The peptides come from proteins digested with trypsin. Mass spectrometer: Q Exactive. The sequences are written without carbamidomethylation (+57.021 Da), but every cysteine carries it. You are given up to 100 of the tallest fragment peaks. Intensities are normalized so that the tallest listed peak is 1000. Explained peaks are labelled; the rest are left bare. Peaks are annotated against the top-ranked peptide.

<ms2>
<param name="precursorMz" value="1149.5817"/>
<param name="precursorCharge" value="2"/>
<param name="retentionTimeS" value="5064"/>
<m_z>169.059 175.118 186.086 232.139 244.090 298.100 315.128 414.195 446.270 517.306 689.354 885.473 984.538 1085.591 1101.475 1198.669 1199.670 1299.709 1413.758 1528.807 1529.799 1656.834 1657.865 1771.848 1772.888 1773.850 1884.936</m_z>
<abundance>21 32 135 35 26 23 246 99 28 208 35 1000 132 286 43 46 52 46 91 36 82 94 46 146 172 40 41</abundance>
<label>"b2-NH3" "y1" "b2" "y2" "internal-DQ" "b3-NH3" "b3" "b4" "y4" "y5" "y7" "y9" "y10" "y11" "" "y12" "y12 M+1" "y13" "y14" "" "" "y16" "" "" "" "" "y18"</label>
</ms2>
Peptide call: GQEVIDQDNTITVPVGDATLGR
Probability correct: 99%
Other contenders: nothing close
Error: -0.5 ppm; Explained intensity: 83%; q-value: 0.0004; Observed mass: 2297.149 Da